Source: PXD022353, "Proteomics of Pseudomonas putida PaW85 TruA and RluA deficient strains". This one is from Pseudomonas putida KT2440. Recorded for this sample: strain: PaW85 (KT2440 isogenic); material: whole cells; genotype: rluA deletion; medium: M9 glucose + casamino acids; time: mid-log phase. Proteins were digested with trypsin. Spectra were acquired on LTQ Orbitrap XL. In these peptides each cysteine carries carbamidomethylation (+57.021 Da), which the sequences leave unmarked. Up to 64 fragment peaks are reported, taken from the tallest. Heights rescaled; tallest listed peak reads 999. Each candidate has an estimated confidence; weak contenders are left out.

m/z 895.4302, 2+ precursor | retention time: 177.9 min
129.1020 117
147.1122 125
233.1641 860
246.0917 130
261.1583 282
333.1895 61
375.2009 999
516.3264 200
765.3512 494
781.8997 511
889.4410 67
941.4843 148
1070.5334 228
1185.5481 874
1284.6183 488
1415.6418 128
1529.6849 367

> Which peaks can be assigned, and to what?
147.1122 (y1), 516.3264 (y4), 941.4843 (y7), 1070.5334 (y8), 1185.5481 (y9), 1284.6183 (y10), 1415.6418 (y11), 1529.6849 (y12), 765.3512 (y12++), 261.1583 (b2), 375.2009 (b3), 129.1020 (y1-H2O), 233.1641 (a2), 246.0917 (int NM)

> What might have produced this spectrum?
FINMVDEFYDRNVK
Confidence: 99%

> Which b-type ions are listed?
b2 and b3.

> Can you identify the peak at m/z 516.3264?
m/z 516.3264 represents y4, namely the last 4 residues (RNVK), charge 1+.